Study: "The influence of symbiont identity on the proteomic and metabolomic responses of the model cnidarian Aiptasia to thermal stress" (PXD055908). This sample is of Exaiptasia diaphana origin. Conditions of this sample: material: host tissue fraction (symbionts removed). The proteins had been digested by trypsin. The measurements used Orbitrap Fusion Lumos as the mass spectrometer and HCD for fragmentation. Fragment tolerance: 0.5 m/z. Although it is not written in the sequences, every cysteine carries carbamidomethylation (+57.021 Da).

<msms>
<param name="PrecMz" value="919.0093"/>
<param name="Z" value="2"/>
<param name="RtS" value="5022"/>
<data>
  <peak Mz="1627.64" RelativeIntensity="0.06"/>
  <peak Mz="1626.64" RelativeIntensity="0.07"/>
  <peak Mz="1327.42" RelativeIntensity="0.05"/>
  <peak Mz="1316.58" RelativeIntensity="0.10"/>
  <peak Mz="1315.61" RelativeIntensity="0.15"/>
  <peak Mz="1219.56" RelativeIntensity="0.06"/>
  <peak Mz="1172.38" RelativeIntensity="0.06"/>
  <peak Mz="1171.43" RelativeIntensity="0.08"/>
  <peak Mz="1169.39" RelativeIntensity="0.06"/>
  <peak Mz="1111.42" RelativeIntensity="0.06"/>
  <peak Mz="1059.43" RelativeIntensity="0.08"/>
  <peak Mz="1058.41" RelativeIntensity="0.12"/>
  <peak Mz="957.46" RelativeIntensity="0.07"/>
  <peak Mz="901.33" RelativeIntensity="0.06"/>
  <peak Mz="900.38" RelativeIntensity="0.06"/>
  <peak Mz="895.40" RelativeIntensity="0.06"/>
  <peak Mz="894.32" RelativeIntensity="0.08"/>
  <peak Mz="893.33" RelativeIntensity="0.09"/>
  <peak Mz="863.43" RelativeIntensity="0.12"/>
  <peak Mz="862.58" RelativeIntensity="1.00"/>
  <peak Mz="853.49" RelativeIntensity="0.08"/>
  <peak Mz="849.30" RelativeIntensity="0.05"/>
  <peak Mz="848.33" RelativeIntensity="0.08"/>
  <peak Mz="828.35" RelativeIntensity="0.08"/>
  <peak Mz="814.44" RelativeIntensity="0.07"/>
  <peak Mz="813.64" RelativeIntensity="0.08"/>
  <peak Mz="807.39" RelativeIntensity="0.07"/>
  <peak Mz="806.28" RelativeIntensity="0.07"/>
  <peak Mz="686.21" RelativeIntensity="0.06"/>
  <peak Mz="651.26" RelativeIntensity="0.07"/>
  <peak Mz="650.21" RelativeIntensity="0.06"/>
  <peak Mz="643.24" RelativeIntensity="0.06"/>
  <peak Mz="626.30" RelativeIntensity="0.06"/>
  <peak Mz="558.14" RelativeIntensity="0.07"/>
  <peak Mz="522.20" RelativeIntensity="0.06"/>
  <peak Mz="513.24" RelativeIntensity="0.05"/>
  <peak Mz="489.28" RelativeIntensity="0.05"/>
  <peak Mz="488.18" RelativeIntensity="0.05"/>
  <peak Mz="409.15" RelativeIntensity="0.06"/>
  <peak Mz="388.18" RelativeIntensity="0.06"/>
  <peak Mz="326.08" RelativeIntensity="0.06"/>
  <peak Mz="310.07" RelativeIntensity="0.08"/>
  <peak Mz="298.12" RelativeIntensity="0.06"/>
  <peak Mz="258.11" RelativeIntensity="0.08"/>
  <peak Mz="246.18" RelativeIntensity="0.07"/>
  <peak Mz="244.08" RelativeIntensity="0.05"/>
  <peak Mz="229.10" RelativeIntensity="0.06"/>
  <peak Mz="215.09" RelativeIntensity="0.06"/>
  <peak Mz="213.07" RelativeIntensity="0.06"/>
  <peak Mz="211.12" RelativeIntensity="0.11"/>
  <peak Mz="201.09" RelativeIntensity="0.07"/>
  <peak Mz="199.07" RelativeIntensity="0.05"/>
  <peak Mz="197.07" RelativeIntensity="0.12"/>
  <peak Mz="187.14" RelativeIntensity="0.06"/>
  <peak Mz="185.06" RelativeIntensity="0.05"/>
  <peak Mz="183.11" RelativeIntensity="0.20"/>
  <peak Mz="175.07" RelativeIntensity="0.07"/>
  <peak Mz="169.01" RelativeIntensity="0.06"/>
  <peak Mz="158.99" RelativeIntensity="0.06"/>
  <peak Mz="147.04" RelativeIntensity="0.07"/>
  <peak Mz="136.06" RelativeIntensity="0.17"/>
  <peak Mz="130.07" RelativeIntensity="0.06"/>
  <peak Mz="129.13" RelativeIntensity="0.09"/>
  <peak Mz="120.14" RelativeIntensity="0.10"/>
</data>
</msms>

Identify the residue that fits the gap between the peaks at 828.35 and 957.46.
Subtraction gives 129.11, which matches the residue mass of glutamate (E) (129.04).

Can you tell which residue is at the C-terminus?
Arginine, written R.

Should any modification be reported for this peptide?
No.

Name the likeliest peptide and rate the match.
LPPDVGSLTELQVLEAR [99%]

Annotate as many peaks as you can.
- 862.58: y16^2+
- 183.11: a2
- 1315.61: y12
- 1058.41: y9
- 211.12: b2
- 1316.58: y12 13C
- 853.49: y16-H2O^2+
- 828.35: y7
- 1059.43: y9 13C
- 1171.43: y10
- 175.07: y1
- 246.18: y2
- 1626.64: y15
- 957.46: y8
- 229.10: y2-NH3
- 522.20: b5
- 1172.38: y10 13C
- 1627.64: y15 13C
- 488.18: y4

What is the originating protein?
PDZ domain-containing protein (A0A913YDQ7), residues 143 to 159.

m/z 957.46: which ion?
For m/z 957.46, the assignment is y8: the last 8 residues (ELQVLEAR), charge 1+.

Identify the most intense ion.
mz=862.58; ion=y16^2+; description=the last 16 residues (PPDVGSLTELQVLEAR), charge 2+

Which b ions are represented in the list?
b2 and b5.